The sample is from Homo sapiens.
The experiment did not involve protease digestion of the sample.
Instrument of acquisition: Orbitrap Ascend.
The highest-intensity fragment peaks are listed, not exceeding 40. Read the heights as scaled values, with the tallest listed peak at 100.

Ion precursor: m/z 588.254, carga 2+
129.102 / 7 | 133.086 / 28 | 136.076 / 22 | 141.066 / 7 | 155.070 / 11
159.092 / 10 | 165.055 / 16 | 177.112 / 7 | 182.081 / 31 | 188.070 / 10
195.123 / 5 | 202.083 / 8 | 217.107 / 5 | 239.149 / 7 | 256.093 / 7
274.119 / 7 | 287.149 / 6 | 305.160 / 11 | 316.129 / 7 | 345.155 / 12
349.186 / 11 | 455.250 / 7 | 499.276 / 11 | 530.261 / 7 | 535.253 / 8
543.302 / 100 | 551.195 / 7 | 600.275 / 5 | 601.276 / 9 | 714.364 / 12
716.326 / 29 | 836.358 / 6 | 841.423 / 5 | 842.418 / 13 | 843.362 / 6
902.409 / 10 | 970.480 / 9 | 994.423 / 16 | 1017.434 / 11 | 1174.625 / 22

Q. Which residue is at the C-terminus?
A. Tyrosine, written Y.

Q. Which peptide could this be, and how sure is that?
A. GTDWGEKGYY
Confidence: 0.99

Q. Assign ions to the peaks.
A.
y1	182.081
y6	716.326
immonium Y	136.076
b9	994.423
y8	1017.434
internal KGY	349.186
y7	902.409
immonium W	159.092
b2-H2O	141.066
b3-H2O	256.093
y4	530.261

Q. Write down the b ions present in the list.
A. b9.

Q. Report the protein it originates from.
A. Cathepsin F (CTSF, Q9UBX1), residues 454 to 463.

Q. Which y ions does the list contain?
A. y1, y4, y6, y7 and y8.

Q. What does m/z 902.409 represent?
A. The identity of the m/z 902.409 peak is y7: the last 7 residues (WGEKGYY), charge 1+.